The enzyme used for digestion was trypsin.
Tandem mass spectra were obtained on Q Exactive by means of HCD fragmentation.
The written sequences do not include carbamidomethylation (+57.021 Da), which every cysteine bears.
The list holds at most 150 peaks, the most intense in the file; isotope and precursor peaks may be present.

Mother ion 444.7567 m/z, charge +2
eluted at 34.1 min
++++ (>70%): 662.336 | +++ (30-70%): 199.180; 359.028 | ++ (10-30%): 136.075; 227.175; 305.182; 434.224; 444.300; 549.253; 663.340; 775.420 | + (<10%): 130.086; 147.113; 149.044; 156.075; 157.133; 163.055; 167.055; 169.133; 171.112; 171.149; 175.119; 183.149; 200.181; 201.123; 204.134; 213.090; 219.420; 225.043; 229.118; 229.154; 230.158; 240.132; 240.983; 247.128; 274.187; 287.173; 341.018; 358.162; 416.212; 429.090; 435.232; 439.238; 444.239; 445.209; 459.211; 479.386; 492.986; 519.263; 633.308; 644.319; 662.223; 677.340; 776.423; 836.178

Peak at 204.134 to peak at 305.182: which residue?
The spacing comes out at 101.048. That corresponds to threonine (T), residue mass 101.048.

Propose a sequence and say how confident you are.
IILDETGK
Estimated probability: 0.99

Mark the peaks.
130.086 y1-NH3
147.113 y1
199.180 a2
200.181 a2 isotope
201.123 internal-LD-CO
204.134 y2
227.175 b2
229.118 internal-LD
287.173 y3-H2O
305.182 y3
358.162 internal-LDE
416.212 y4-H2O
434.224 y4
459.211 internal-LDET
549.253 y5
644.319 y6-H2O
662.336 y6
663.340 y6 isotope
775.420 y7
776.423 y7 isotope

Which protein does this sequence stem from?
ADAMTS-like 3 (Adamtsl3, G3UXC7), residues 1254 to 1261.